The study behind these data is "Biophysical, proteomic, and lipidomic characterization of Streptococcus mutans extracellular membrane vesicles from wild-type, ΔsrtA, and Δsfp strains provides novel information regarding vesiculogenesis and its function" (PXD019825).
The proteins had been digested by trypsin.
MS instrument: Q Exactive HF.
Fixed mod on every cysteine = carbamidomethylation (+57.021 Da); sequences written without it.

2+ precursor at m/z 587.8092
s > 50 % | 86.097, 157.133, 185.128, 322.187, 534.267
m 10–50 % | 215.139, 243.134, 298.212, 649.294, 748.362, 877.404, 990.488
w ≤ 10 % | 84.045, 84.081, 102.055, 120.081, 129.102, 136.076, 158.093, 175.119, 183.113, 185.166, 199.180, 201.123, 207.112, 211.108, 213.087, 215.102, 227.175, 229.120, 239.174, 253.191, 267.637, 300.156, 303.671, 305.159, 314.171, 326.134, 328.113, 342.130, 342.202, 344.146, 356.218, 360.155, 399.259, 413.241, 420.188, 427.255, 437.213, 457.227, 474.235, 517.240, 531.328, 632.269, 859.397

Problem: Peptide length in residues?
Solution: The peptide has 10 residues.

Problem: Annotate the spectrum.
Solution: y1+ 175.119, y2+ 322.187, y3+ 437.213, y4+ 534.267, y5+ 649.294, y6+ 748.362, y7+ 877.404, y8+ 990.488, b2+ 185.128, b3+ 298.212, b4+ 427.255, y1-NH3+ 158.093, y2-NH3+ 305.159, y3-NH3+ 420.188, y4-NH3+ 517.240, y5-NH3+ 632.269, y7-H2O+ 859.397, a2+ 157.133, a4+ 399.259, int(LL-CO) 199.180, int(EV-CO) 201.123, int(EV-H2O) 211.108, int(DP) 213.087, int(VD) 215.102, int(LE-CO) 215.139, int(LL) 227.175, int(EV) 229.120, int(LE) 243.134, int(EVD-H2O) 326.134, int(DPD) 328.113, int(LEV) 342.202, int(EVD) 344.146, int(LLE) 356.218, int(PDF) 360.155, int(LEVD) 457.227, imm E-H2O 84.045, imm L/I 86.097, imm E 102.055, imm F 120.081

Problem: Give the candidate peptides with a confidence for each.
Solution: ALLEVDPDFR
Conf.: very strong

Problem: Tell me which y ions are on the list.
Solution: y1, y2, y3, y4, y5, y6, y7 and y8.

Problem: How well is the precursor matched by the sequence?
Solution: Compared with the calculated m/z (587.8088), the error amounts to +0.7 ppm.

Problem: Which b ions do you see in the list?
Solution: b2, b3 and b4.

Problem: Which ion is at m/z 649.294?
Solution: The signal at m/z 649.294 is annotated y5+: the last 5 residues (DPDFR), charge 1+.